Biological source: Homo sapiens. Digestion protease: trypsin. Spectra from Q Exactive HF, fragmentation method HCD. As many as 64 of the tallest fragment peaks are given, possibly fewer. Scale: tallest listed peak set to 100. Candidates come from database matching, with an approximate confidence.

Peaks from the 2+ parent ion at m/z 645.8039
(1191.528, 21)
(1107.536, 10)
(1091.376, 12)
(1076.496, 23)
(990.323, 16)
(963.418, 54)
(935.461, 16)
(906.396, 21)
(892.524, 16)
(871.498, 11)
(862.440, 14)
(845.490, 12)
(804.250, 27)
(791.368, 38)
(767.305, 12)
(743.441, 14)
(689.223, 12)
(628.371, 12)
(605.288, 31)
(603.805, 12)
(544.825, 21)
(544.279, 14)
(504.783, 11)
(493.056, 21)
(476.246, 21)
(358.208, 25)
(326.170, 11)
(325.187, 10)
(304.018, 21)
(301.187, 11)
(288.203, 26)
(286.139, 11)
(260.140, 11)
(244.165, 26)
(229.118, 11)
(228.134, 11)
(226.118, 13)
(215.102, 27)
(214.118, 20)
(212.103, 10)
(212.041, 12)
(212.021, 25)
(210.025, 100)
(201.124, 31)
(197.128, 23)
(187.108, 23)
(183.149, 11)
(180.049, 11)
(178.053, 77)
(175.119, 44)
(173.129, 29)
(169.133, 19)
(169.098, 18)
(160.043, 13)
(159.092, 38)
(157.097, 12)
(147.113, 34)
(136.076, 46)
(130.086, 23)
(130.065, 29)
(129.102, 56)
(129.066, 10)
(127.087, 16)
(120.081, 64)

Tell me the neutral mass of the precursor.
1289.593 Da = 2 × (m/z − 1.00728).

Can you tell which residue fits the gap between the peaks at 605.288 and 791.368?
A difference of 186.080 is observed; it matches tryptophan (W), residue mass 186.079.

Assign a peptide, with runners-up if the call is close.
#1 VDLGDWEATER (prob. 0.99)

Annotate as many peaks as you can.
963.418 y8; 175.119 y1; 159.092 imm(W); 791.368 y6; 605.288 y5; 215.102 b2; 1076.496 y9; 187.108 a2; 1191.528 y10; 906.396 y7; 476.246 y4; 286.139 DLG internal

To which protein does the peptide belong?
L-xylulose reductase (DCXR, Q7Z4W1), residues 59 to 69.

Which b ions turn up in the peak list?
b2.

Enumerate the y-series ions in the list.
y1, y4, y5, y6, y7, y8, y9 and y10.